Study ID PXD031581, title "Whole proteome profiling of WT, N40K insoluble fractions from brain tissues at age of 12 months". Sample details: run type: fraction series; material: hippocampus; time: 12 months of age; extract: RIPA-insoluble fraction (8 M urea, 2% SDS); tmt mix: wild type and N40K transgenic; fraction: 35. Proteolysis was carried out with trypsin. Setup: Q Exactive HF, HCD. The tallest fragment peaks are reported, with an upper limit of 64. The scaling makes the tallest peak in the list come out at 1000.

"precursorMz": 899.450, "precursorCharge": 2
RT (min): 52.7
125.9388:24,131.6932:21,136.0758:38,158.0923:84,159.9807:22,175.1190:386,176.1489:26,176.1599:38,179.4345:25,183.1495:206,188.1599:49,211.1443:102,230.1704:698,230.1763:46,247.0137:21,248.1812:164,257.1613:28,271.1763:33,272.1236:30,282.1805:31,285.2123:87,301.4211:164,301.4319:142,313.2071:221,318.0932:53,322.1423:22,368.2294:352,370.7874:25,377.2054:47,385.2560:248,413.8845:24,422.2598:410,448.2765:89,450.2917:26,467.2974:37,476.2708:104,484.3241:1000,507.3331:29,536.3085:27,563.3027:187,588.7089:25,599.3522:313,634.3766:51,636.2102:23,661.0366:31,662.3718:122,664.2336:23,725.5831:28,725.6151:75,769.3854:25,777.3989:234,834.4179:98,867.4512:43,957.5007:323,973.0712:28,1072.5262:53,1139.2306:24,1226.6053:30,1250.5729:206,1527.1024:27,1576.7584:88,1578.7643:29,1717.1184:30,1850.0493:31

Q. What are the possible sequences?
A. [+229.1629]-M[+15.9949]YSVDGVSDDVPIR (prob. 0.99)

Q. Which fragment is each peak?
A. 484.3241 (y4) | 230.1704 (intact tag) | 175.1190 (y1) | 368.2294 (y3-NH3) | 957.5007 (y9) | 599.3522 (y5) | 385.2560 (y3) | 777.3989 (b5-CH4SO) | 1250.5729 (b10-CH4SO) | 563.3027 (b3-CH4SO) | 662.3718 (b4-CH4SO) | 476.2708 (b2-CH4SO) | 834.4179 (b6-CH4SO) | 158.0923 (y1-NH3) | 1072.5262 (y10) | 318.0932 (internal-SDD) | 377.2054 (b1) | 867.4512 (parent-CH4SO++) | 136.0758 (immonium Y) | 467.2974 (y4-NH3) | 271.1763 (y2-NH3) | 272.1236 (internal-VDG)

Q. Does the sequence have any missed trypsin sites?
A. None present.

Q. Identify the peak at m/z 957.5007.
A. The peak at m/z 957.5007 belongs to y9, i.e. the last 9 residues (GVSDDVPIR), charge 1+.